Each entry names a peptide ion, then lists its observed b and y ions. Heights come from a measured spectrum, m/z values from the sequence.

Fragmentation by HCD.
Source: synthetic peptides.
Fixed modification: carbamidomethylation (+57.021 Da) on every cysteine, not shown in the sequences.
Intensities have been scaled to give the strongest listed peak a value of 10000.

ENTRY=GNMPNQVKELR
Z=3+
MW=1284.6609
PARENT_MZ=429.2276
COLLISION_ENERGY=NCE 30
# mass rel_int Annotation
172.0717 3401 b2
175.1190 600 y1
288.2030 2000 y2
303.1122 200 b3
386.7374 200 y6++
417.2456 1100 y3
443.7589 2900 y7++
492.2853 10000 y8++
545.3406 1801 y4
557.8055 1500 y9++
644.4090 1801 y5
772.4676 1600 y6
886.5105 1400 y7
983.5632 300 y8

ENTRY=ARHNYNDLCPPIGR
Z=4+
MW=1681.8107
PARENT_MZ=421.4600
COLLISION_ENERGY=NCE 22
# mass rel_int Annotation
175.1190 100 y1
221.6423 400 y4++
232.1404 700 y2
270.1686 5400 y5++
321.6590 100 b5++
345.2245 1100 y3
350.1840 200 y6++
378.6805 300 b6++
382.1699 100 b9+++
436.1939 10000 b7++
442.2773 5698 y4
479.2473 800 b4
492.7359 5400 b8++
539.3300 6699 y5
572.7513 3601 b9++
642.3107 200 b5
699.3607 200 y6
871.3806 800 b7
984.4646 800 b8

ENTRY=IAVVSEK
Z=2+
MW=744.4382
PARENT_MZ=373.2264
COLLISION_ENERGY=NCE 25
# mass rel_int Annotation
147.1128 900 y1
185.1284 4800 b2
276.1554 500 y2
284.1969 500 b3
363.1874 2400 y3
462.2558 2800 y4
561.3243 10000 y5
632.3614 8999 y6

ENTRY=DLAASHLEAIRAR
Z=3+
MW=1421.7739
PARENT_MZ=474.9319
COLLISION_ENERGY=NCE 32
# mass rel_int Annotation
175.1190 300 y1
229.1183 1899 b2
246.1561 100 y2
293.6928 200 y5++
300.1554 700 b3
358.2141 100 y6++
414.7561 600 y7++
483.2856 1200 y8++
526.8016 3000 y9++
562.3202 4700 y10++
586.3784 300 y5
589.3198 1000 b11++
597.8387 10000 y11++
715.4210 200 y6
828.5050 200 y7